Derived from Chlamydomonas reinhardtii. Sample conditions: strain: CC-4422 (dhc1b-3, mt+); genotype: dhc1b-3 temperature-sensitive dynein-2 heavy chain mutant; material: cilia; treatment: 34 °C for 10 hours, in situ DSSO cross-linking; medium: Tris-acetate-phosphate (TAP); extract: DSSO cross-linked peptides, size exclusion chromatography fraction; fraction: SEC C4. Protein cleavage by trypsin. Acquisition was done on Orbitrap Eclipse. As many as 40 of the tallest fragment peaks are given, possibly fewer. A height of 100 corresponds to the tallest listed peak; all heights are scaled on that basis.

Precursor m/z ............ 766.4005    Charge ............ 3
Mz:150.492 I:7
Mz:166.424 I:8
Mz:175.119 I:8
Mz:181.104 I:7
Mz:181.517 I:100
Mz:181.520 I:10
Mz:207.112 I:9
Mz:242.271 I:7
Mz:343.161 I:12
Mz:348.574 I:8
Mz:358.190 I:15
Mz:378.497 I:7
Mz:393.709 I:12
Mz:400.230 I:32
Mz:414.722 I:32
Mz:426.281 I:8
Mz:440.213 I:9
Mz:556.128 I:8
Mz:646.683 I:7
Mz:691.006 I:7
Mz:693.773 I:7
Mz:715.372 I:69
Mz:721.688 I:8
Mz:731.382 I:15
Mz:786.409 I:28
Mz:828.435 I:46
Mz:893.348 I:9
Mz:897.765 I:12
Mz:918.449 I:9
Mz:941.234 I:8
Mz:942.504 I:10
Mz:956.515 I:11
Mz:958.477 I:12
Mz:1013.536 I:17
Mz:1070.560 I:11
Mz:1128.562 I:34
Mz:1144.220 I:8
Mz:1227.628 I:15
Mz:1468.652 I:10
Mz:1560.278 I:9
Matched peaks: 175.119 is y1 +R; 786.409 is y7; 393.709 is y7++; 956.515 is y9 +GL; 1013.536 is y10 +G; 1128.562 is y11 +D; 1227.628 is y12 +V; 715.372 is b6; 358.190 is b6++; 942.504 is b8 +NI; 1070.560 is b9 +Q; 343.161 is int(DLN); 440.213 is int(PDLN)
Likeliest peptide: NKFPDLNIQVDGGLAPNTIDR
Posterior probability: 90%
Could also be: nothing close
Elemental formula: C100H161N29O33; Calculated monoisotopic mass: 2296.1812 Da; Intensity explained: 38%; Protein match: Ribulose-phosphate 3-epimerase (CHLRE_02g116450v5, A0A2K3E3B4); Organism: Chlamydomonas reinhardtii; Observed mass: 2296.180 Da; Order taken from the database: N1-L6, N7-I8, G13-L14, A15-D20
Probable second peptide in the scan: AYGGGGGGLNLFAGM[+15.9949]EPPAYPQR, 3+, precursor 766.03. Ions: 400.230 is y3; 731.382 is y6; 828.435 is y7; 1468.652 is b16